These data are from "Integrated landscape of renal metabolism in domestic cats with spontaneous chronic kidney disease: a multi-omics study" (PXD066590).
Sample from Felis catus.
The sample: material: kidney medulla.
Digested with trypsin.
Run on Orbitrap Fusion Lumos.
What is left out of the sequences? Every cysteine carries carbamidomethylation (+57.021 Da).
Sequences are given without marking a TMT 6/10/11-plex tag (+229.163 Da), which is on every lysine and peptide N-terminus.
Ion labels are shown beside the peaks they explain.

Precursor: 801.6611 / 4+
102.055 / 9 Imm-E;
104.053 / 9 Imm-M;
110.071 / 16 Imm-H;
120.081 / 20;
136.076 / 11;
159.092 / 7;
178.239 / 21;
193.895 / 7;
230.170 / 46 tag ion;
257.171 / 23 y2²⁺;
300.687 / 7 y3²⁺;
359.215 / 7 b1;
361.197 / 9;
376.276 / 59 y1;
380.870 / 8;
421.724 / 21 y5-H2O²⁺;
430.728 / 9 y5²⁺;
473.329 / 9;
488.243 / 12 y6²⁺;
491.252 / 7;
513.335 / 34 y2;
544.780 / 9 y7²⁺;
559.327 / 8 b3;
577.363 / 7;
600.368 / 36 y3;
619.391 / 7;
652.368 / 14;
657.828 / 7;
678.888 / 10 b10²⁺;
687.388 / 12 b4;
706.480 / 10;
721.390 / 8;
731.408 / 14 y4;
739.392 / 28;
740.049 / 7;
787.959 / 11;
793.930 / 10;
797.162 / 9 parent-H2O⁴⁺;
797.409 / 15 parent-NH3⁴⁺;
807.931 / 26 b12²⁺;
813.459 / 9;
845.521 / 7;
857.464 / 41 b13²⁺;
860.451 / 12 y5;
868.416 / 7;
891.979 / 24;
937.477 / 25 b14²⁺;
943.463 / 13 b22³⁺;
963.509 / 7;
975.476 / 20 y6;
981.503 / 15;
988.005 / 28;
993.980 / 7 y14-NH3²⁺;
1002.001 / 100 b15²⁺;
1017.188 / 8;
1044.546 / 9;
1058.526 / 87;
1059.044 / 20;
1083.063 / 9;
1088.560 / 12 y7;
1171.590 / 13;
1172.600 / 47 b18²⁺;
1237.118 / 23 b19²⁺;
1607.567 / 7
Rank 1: ESLQSVDVLREEVCEILDEMSHK - 99%
Molecular formula: C130[13C]8H229N33[15N]2O47S2 | Source protein: Dihydroxyacetone phosphate acyltransferase (GNPAT, A0ABI7XL19) | Organism: Felis catus